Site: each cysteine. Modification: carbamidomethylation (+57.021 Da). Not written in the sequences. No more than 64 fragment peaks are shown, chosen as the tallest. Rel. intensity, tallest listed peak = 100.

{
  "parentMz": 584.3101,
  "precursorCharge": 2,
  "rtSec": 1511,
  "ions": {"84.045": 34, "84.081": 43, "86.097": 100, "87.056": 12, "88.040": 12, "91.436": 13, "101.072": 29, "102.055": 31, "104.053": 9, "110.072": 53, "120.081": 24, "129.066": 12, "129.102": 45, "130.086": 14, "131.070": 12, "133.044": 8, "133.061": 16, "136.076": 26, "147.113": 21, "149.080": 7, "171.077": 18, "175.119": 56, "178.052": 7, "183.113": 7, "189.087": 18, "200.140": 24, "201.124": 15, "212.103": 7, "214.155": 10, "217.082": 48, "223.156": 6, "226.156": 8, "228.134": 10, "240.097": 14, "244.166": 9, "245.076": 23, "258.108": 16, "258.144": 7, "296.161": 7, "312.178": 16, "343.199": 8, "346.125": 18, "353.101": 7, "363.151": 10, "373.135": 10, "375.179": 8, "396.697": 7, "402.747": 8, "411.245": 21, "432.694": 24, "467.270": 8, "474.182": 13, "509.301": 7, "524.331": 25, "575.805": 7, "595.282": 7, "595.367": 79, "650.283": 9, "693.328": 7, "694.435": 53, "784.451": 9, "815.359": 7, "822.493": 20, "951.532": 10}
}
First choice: TDEQVALVHR
Probability: 0.99
Other contenders: nothing close
Monoisotopic mass: 1166.6044 Da | Precursor error: +1.1 ppm | Explained intensity: 60% | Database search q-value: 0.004 | Protein: Ribosome biogenesis protein BOP1 (Bop1, P97452) | Organism: Mus musculus | Specificity: one end was not made by the enzyme
Ions assigned:
ion	m/z
y1	175.119
y2	312.178
y3	411.245
y4	524.331
y5	595.367
y6	694.435
y7	822.493
y8	951.532
b2	217.082
b3	346.125
b4	474.182
y8-H2O²⁺	467.270
a2	189.087
internal-QV-CO	200.140
internal-QV	228.134
internal-EQ-H2O	240.097
internal-DE	245.076
internal-EQ	258.108
internal-DEQ	373.135
immonium E-H2O	84.045
immonium L/I	86.097
immonium D	88.040
immonium Q	101.072
immonium E	102.055
immonium H	110.072

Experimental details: Biological source: Mus musculus. Sample details: strain: B16F10; material: cells; genotype: stable expression of TurboID-MFN2; extract: streptavidin pull-down of biotinylated proteins. Peptides were produced with trypsin as the protease. Spectra were recorded on Q Exactive using HCD fragmentation.